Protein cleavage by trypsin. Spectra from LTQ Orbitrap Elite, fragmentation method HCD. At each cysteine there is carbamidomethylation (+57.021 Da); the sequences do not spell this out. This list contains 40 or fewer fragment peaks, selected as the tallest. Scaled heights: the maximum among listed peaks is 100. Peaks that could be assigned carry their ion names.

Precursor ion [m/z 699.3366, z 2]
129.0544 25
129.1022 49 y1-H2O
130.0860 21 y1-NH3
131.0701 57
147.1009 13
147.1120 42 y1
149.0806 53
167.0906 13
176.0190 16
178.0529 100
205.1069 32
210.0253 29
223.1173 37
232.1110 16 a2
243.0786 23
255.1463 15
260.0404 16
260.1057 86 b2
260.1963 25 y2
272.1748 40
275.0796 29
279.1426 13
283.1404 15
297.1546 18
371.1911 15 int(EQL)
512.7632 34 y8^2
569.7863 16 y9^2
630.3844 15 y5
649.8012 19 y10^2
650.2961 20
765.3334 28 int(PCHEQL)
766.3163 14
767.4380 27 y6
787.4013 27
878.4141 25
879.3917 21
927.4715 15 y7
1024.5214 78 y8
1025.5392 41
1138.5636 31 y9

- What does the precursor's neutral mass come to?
  Neutral mass = 2 × (m/z − 1.00728) = 1396.659 Da.

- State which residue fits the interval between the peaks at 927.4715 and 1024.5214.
  Observed 97.0499, residue mass 97.0528, matched to proline (P).

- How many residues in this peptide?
  Peptide length = 11 residues.

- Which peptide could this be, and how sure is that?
  VCNPCHEQLIK - confident

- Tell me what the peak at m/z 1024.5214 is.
  The ion observed at m/z 1024.5214 is y8. It represents the last 8 residues (PCHEQLIK), charge 1+.

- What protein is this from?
  Isoform 2 of Protein RUFY3 (Rufy3, Q9D394-2), residues 652 to 662 (shared; other genes: 1).

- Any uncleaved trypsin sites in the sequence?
  Missed sites: 0.